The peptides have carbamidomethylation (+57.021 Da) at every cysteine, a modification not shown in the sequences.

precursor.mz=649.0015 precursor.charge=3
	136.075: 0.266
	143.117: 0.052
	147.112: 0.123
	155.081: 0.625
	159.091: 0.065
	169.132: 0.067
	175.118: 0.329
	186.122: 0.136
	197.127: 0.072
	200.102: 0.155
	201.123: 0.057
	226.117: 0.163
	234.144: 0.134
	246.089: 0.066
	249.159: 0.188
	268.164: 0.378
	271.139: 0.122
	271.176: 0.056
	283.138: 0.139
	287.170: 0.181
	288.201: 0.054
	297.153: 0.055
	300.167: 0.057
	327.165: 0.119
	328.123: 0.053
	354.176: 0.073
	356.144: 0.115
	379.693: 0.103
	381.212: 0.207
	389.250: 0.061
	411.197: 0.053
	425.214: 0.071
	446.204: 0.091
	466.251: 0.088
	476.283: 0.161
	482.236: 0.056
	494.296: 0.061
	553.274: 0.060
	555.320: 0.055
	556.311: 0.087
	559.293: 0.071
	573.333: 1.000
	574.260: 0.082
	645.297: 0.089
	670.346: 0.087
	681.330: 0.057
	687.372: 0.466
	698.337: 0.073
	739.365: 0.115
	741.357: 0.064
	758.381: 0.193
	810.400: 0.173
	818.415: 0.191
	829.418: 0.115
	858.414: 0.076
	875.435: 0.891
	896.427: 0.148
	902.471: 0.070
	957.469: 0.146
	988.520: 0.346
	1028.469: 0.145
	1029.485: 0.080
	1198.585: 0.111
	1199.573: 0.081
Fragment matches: y1 175.118; y2 288.201; y3 389.250; y4 476.283; y5 573.333; y5^2 287.170; y6 687.372; y7 818.415; y8 875.435; y9 988.520; b8 758.381; b9 829.418; b10 957.469; y2-NH3 271.176; y3-H2O^2 186.122; y5-H2O 555.320; y5-NH3 556.311; y6-NH3 670.346; y8-NH3 858.414; b8-NH3 741.357; a2 249.159; AQ internal 200.102; PQ internal 226.117; MN internal 246.089; AAQ internal 271.139; GPQ internal 283.138; PQGA internal 354.176; PQGAA internal 425.214; YGPQ internal 446.204; immonium Y 136.075
Proposed peptide: IYGPQGAAAQLGMNPSTLR, 99%
Mods: none
Intensity explained: 61%
Precursor neutral mass: 1943.983 Da
Probably co-isolated: PGLMSADEIFSK (2+, m/z 647.82): y1 147.112; b2 155.081; y2 234.144; b3 268.164; y3 381.212; y4 494.296; y8 896.427

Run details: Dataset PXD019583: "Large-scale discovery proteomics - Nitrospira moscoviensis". The specimen is from Nitrospira moscoviensis. Conditions of this sample: run type: fraction series; strain: M-1; genome: NZ_CP011801.1; material: cells; medium: NOB mineral salts medium with nitrite; setting: membrane bioreactor, steady state; extract: soluble protein fraction, high pH reversed-phase fractionated; fraction: high pH fraction 6. The proteins had been digested by trypsin. Acquired on Q Exactive.